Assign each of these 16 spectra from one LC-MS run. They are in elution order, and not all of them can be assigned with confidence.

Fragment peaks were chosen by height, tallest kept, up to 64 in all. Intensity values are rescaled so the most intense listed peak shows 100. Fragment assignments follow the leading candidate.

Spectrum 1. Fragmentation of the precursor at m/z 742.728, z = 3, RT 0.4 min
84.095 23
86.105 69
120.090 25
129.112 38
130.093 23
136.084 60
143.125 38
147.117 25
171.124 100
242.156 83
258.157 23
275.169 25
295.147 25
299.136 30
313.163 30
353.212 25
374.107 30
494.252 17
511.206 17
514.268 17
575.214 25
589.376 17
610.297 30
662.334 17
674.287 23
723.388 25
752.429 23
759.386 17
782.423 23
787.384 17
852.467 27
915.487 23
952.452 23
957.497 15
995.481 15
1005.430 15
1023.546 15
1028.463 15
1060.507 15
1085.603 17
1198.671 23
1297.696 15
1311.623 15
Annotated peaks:
y6+	752.429
y7+ +Y	915.487
y9+ +GL	1085.603
y10+ +L	1198.671
Potential peptides:
1) AVAIPSQDM[Oxidation]VLGLYYLSLEK (0.60)
Observed mass: 2225.162 Da

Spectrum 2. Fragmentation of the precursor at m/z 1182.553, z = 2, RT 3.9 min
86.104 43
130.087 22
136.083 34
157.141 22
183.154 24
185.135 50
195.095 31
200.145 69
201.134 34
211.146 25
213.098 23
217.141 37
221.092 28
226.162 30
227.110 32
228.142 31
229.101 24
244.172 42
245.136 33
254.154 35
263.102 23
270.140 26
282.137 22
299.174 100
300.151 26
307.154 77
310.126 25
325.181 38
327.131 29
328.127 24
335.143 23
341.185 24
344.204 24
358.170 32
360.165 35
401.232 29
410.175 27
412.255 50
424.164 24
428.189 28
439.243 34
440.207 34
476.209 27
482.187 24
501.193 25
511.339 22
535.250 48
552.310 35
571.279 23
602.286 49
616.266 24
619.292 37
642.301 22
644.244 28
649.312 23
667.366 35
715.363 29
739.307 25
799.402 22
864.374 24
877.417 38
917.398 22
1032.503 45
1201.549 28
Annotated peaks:
y4+	535.250
y7+ +NLD	877.417
b3+ +ALN	299.174
b4+ +I	412.255
y1-NH3+	130.087
Potential peptides:
1) ALNIVFMGMGEPLNNLDEVC[Carbamidomethyl]K (0.60)
Observed mass: 2363.091 Da

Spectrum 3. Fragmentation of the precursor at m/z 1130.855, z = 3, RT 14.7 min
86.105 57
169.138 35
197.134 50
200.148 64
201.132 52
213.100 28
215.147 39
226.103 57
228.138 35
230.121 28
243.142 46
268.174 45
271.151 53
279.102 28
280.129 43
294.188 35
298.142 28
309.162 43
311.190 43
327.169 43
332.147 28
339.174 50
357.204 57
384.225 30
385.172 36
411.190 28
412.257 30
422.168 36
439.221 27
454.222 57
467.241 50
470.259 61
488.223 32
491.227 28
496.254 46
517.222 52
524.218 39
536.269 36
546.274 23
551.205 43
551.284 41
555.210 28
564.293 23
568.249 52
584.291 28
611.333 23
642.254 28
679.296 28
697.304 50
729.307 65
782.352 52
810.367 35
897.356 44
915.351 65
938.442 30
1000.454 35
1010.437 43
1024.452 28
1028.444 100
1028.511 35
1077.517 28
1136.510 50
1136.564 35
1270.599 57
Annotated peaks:
y4+	568.249
y5+ +E	697.304
y6+ +L	810.367
y7+ +Q	938.442
b8+	729.307
b13+	1270.599
y5-H2O+	679.296
b9-H2O+	782.352
b10-H2O+	897.356
b11-H2O+	1010.437
Potential peptides:
1) SVSSHSGSADLLENLGVNIEMNPTQLENC[Carbamidomethyl]FK (0.60)
Observed mass: 3389.543 Da

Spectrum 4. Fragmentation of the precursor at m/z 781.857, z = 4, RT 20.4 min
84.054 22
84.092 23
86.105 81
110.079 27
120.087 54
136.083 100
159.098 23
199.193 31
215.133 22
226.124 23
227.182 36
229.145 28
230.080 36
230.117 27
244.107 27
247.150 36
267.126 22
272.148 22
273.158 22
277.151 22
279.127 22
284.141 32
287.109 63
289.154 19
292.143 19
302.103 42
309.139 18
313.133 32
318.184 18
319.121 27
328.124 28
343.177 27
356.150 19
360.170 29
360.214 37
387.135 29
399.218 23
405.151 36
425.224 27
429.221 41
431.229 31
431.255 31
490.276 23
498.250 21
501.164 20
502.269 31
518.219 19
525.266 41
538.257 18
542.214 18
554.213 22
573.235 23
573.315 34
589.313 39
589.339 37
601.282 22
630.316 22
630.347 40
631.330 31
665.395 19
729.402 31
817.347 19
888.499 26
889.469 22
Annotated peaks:
y5+	431.229
y6+ +A	502.269
y7+ +A	573.315
y9+ +VG	729.402
b2+ +DN	230.080
y4-NH3+	343.177
Potential peptides:
1) DNGYIDGEFVLVESEHAAMSAC[Carbamidomethyl]VGAAAAGGR (0.60)
Observed mass: 3123.399 Da

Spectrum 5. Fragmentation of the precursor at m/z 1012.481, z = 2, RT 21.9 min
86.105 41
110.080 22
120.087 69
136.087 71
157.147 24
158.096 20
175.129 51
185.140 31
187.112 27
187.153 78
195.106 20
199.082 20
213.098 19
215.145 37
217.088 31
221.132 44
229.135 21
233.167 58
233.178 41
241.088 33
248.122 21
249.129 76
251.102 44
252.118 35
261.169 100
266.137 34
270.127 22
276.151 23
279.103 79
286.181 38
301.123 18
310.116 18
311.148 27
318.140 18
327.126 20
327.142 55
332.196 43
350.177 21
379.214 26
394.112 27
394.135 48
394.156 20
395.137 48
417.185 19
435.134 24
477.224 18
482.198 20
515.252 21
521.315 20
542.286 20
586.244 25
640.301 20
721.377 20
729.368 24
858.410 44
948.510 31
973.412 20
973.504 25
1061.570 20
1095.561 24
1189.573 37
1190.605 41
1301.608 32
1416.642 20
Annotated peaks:
y5+	729.368
y6+ +E	858.410
y10+	1301.608
y11+ +D	1416.642
b3+ +FLA	332.196
Potential peptides:
1) FLAIYDTNLDEFYMIR (0.90)
Calculated monoisotopic mass: 2022.9761 Da
Cleavages seen: 5 of 15
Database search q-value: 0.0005
Observed mass: 2022.947 Da

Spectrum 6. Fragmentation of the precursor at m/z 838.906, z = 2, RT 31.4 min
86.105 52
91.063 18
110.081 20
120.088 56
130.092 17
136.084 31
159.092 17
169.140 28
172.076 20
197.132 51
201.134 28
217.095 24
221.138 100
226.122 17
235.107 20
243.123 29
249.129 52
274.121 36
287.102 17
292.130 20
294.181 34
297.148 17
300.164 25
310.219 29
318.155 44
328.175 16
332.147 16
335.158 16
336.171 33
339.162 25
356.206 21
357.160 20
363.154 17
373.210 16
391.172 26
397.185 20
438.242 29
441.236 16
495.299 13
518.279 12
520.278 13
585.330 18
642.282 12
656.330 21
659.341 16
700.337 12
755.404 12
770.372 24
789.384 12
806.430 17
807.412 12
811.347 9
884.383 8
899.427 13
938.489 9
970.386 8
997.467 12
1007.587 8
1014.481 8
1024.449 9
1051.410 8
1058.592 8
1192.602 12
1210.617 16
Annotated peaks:
y2+ +FK	294.181
y4+ +GS	438.242
y6+ +AF	656.330
y7+ +N	770.372
y9+ +LM	1014.481
y11+ +PV	1210.617
y8-NH3+	884.383
y9-NH3+	997.467
y11-H2O+	1192.602
Potential peptides:
1) TFSMPVLMNAFGSFK (0.90)
Calculated monoisotopic mass: 1675.8102 Da
Cleavages seen: 6 of 14
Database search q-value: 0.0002
Observed mass: 1675.797 Da

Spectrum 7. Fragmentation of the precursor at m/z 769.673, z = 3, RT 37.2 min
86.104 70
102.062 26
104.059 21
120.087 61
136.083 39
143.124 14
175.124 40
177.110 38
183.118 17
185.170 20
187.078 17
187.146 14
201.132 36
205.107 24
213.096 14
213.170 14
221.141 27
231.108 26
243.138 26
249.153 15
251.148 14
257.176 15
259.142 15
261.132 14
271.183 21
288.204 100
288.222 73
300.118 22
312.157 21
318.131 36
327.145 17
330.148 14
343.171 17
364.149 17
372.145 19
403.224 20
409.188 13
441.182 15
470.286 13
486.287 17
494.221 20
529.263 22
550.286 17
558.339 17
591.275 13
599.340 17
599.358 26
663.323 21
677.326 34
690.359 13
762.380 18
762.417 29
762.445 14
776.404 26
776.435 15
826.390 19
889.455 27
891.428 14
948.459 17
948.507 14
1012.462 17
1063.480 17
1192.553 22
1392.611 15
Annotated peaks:
y2+ +IR	288.204
y3+ +D	403.224
y8+	1012.462
y6-CH4SO+	762.417
y10-CH4SO+	1192.553
b3-H2O+	318.131
Potential peptides:
1) GFMADVTESLEDGEYLM[Oxidation]DIR (0.55)
Observed mass: 2305.997 Da

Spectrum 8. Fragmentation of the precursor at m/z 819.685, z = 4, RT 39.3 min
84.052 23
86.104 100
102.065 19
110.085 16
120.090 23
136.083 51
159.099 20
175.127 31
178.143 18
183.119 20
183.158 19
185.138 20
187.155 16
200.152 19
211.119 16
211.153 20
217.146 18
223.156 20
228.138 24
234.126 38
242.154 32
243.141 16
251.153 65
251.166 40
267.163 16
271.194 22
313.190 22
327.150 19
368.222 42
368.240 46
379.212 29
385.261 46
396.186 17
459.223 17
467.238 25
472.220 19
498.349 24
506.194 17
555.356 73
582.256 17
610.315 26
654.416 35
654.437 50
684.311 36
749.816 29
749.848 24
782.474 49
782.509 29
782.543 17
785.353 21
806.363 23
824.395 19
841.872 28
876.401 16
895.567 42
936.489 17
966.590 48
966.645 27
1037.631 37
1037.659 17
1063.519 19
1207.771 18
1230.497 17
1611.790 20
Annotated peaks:
y3+ +PLR	385.261
y4+ +L	498.349
y5+ +G	555.356
y6+ +V	654.437
y7+ +Q	782.474
y8+ +I	895.567
y10+ +AA	1037.659
y12+ +GL	1207.771
b2+ +LH	251.153
b3+ +Q	379.212
b11++	684.311
b12++ +M	749.848
b13+ +I	1611.790
b19++	1063.519
y3-NH3+	368.222
b15-H2O++	876.401
a2+	223.156
int. GIG	228.138
int. GLA	242.154
int. AIQ	313.190
Potential peptides:
1) LHQQLDDMRETMIASEGIGLAAIQVGLPLR (0.90)
Calculated monoisotopic mass: 3274.7166 Da
Cleavages seen: 14 of 29
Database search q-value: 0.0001
Observed mass: 3274.711 Da

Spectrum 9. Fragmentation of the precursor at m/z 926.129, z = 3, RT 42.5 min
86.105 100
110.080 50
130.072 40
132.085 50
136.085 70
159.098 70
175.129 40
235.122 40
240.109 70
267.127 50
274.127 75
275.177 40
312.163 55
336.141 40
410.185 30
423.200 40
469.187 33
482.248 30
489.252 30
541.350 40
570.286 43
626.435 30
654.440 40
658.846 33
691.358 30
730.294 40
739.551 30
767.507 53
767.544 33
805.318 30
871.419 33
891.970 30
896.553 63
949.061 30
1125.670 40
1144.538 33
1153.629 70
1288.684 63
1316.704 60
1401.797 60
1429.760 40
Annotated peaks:
y4+	489.252
b5+	541.350
b6+ +L	654.440
b7+ +L	767.507
b8+ +E	896.553
b11+ +QEY	1316.704
b15++	891.970
a6+	626.435
Potential peptides:
1) RLSALLLEQEYLEHSNLYDWLNG (0.90)
Calculated monoisotopic mass: 2775.3868 Da
Cleavages seen: 7 of 22
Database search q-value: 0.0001
Observed mass: 2775.365 Da

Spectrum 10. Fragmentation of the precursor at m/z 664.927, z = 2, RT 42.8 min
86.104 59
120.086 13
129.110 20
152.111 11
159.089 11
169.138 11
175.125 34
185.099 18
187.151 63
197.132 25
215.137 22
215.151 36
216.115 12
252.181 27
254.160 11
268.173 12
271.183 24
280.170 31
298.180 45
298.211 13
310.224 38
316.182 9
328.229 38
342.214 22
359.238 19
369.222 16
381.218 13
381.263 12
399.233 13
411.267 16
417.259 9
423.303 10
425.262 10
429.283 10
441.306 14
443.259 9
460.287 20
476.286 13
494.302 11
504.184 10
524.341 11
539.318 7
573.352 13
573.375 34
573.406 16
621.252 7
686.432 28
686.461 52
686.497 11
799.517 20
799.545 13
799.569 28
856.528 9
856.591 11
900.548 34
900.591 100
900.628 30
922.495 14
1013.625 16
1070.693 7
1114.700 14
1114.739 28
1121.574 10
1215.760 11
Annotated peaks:
y3+ +ALR	359.238
y4+ +T	460.287
y5+ +L	573.375
y6+ +L	686.461
y7+ +L	799.545
y8+ +T	900.591
y10+ +TI	1114.739
y11+ +T	1215.760
b2+ +LT	215.137
b3+ +T	316.182
y3-NH3+	342.214
y4-NH3+	443.259
b2-H2O+	197.132
b3-H2O+	298.180
b4-H2O+	411.267
int. ITLL	441.306
Potential peptides:
1) LTTITLLLTALR (0.99)
Calculated monoisotopic mass: 1327.8439 Da
Cleavages seen: 9 of 11
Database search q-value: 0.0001
Observed mass: 1327.839 Da

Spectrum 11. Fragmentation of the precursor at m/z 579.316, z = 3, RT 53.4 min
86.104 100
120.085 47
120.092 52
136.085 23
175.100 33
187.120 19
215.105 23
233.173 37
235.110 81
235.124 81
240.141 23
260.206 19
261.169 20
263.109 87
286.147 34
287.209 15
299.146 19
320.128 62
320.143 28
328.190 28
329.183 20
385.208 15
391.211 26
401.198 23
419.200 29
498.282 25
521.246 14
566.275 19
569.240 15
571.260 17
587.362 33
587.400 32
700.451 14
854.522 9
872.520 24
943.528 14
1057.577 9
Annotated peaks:
y6+	700.451
y8+ +DG	872.520
y9+ +A	943.528
y10+ +N	1057.577
b3+ +DFG	320.128
b4+ +V	419.200
a2+	235.110
Potential peptides:
1) DFGVFINADGIDVLIK (0.90)
Calculated monoisotopic mass: 1734.9192 Da
Cleavages seen: 6 of 15
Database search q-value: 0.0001
Observed mass: 1734.926 Da

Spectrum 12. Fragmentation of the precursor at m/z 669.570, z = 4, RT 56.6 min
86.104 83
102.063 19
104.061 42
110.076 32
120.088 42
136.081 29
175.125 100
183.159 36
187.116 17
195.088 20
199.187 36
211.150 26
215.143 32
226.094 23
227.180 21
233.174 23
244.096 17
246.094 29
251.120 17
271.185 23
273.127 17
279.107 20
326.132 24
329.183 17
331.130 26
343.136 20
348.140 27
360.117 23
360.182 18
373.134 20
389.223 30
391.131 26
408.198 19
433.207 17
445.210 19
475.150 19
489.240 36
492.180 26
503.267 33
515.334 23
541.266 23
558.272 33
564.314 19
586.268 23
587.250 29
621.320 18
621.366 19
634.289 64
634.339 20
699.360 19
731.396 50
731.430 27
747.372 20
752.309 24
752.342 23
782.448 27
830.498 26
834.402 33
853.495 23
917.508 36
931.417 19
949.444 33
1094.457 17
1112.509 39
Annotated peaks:
y4+	503.267
y5+ +M	634.289
y6+ +L	747.372
y7+ +S	834.402
y8+ +D	949.444
y9+ +Y	1112.509
b2+ +IT	215.143
b3+ +N	329.183
b6+ +EM[Oxidation]F	752.342
y8-H2O+	931.417
b5-CH4SO+	541.266
b5-H2O+	587.250
Potential peptides:
1) ITNEM[Oxidation]FIQMTQPIYDSLMNVDR (0.80)
2) ITNEM[Oxidation]FIQMTKPIYDSLMNVDR (0.10)
More than one sequence is compatible with the scan.
Observed mass: 2674.251 Da

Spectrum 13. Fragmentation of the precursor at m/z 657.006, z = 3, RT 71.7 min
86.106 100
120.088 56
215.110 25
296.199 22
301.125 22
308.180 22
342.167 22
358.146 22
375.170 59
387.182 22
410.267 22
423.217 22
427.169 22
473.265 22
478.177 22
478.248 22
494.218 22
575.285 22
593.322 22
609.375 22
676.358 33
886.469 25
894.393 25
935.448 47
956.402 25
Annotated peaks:
y3+ +FEK	423.217
y5+ +LG	593.322
b3+ +M[Oxidation]NL	375.170
b5+ +LS	575.285
b3-NH3+	358.146
Potential peptides:
1) M[Oxidation]NLLSLFAGAGGLDLGFEK (0.60)
Observed mass: 1967.996 Da

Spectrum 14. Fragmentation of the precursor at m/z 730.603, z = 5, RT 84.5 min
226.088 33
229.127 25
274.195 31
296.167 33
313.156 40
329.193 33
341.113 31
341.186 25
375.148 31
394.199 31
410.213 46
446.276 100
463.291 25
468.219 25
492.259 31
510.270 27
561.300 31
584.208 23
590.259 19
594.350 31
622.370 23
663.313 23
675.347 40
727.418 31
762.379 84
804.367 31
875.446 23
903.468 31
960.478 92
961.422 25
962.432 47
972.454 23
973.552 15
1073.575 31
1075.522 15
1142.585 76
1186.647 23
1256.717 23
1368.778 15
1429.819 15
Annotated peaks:
y4+	446.276
y5+ +D	561.300
y6+ +N	675.347
y8+ +VE	903.468
y9+ +G	960.478
y10+ +I	1073.575
y11+ +L	1186.647
b13+	1368.778
y2-NH3+	229.127
Potential peptides:
1) SIQSLKPSMVALITGLSEVPPAGSVLIGVENDSIAR (0.60)
Observed mass: 3647.979 Da

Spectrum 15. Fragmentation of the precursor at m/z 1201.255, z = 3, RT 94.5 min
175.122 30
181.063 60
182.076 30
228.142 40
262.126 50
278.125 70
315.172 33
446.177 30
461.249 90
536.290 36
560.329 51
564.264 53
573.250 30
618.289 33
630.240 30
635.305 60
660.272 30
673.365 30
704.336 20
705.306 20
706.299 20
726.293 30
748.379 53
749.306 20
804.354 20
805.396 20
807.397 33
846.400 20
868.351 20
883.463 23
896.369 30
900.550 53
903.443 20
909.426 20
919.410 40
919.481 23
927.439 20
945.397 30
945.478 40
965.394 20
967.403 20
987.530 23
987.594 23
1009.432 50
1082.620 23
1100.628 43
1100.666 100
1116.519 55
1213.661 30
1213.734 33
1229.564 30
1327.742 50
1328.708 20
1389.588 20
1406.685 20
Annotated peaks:
y5+	461.249
y11+	1100.628
y12+ +I	1213.734
b8+	896.369
b9+ +I	1009.432
b13+	1406.685
y3-H2O+	315.172
y11-H2O+	1082.620
b11-CH4SO+	1116.519
Potential peptides:
1) NM[Oxidation]PQNSHAIGNIIGGFMQANYNILSNLIVGAGTR (0.60)
Observed mass: 3600.743 Da

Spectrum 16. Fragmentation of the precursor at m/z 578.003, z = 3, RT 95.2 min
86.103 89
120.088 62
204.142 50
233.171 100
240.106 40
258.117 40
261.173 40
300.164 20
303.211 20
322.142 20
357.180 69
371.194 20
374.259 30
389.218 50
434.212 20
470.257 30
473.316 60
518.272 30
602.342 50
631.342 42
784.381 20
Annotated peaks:
y5+	473.316
y6+ +E	602.342
b5+	631.342
Potential peptides:
1) IFIQEVVSTLEGLVGK (0.60)
Observed mass: 1730.987 Da

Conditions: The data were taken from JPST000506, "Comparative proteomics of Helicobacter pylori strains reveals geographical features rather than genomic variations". Sample conditions: organism: Helicobacter pylori. Digest: trypsin.